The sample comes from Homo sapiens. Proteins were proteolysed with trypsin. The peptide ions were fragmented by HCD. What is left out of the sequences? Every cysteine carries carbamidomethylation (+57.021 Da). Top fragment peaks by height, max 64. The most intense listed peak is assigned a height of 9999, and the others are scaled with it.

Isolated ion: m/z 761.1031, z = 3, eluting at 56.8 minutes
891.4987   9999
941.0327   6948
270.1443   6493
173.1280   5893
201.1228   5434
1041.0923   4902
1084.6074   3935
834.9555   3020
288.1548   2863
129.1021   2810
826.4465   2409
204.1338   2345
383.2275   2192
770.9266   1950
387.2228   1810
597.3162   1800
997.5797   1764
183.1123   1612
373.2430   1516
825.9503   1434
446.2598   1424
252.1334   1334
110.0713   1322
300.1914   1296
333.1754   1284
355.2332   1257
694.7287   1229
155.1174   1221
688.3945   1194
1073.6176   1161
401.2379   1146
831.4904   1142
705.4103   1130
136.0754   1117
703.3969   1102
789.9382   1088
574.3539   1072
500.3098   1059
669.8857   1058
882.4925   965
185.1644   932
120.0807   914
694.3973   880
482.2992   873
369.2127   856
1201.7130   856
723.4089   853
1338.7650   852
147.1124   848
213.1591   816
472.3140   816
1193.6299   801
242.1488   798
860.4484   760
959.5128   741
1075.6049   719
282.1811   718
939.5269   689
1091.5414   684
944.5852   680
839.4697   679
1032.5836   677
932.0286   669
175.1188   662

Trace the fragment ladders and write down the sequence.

Precursor record: m/z 761.1031 | charge 3+ | neutral mass 2280.287 Da.

y ladder, read from the C-terminal end, beginning with water plus a proton (19.018):
y1 147.1124: +128.0946 = K
y2 204.1338: +57.0214 = G
y3 333.1754: +129.0416 = E
y4 446.2598: +113.0844 = L/I
y5 574.3539: +128.0941 = K
y6 703.3969: +129.0430 = E
y7 831.4904: +128.0935 = K
y9 1073.6176: +242.1272 = a gap that may be E + L/I, or K + N (this step gives no order)
y10 1201.7130: +128.0954 = K
y11 1338.7650: +137.0520 = H
Mass difference, last y ion to MH+: 942.53 = a stretch that the mass alone does not identify

b ions read from the N-terminal end; the starting point is a proton (1.007):
b2 201.1228: +200.1155 = a gap that may be L/I + S, or T + V (this step gives no order)
b3 288.1548: +87.0320 = S
b4 401.2379: +113.0831 = L/I
b5 500.3098: +99.0719 = V

Joining the ladders at b 500.3098 and y 1338.7650: 443.23 = a stretch that the mass alone does not identify

From these steps alone: [gap 200.1155]SLV[gap 443.23]HK[gap 242.1272]KEKLEGK. Each L may be isoleucine.

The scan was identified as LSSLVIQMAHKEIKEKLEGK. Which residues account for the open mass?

200.1155 Da is LS, whose residues add up to 200.116.
443.23 Da is IQMA, whose residues add up to 443.220.
242.1272 Da is EI, whose residues add up to 242.127.
The whole peptide comes to 2280.288 Da, against 2280.287 measured.

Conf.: 99%
Annotation: 110.0713 imm H, 129.1021 y1-H2O, 147.1124 y1, 173.1280 a2, 183.1123 b2-H2O, 185.1644 internal LV-CO, 201.1228 b2, 204.1338 y2, 213.1591 internal LV, 242.1488 internal IQ, 270.1443 b3-H2O, 282.1811 internal SLV-H2O, 288.1548 b3, 300.1914 internal SLV, 333.1754 y3, 373.2430 a4, 383.2275 b4-H2O, 387.2228 internal SSLV, 401.2379 b4, 446.2598 y4, 472.3140 a5, 482.2992 b5-H2O, 500.3098 b5, 574.3539 y5, 669.8857 y11++, 694.3973 y18+++, 694.7287 y18+++ iso1, 703.3969 y6, 705.4103 y12++, 723.4089 y19+++, 770.9266 y13++, 825.9503 y14-H2O++, 826.4465 y14-NH3++, 831.4904 y7, 834.9555 y14++, 882.4925 y15-H2O++, 891.4987 y15++, 932.0286 y16-H2O++, 941.0327 y16++, 997.5797 y17++, 1032.5836 y18-NH3++, 1041.0923 y18++, 1073.6176 y9, 1075.6049 y19-H2O++, 1084.6074 y19++, 1201.7130 y10, 1338.7650 y11